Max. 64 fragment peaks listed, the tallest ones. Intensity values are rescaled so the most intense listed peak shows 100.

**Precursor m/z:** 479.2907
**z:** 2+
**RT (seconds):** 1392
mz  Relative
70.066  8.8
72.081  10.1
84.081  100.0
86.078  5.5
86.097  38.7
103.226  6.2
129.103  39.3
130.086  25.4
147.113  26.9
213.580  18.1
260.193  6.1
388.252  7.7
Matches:
1) KGDAVVGAIK (prob. 0.90)
Modifications: none
Theoretical neutral mass: 956.5655 Da
Share of listed intensity explained: 87%
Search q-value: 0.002
Protein match: Transcription termination factor Rho (rho, A0A2T7W412)
Precursor neutral mass: 956.567 Da
Fragment annotation:
ion	m/z
Imm-K-NH3	84.081
y1-H2O	129.103
Imm-L/I	86.097
y1	147.113
y1-NH3	130.086
Imm-V	72.081
y4	388.252
y2	260.193

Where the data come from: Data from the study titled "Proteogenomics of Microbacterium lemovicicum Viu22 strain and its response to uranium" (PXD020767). Taxon: Microbacterium sp. LEw-1055. Conditions of this sample: strain: Viu22. The sample was digested using trypsin. Instrument of acquisition: Q Exactive HF.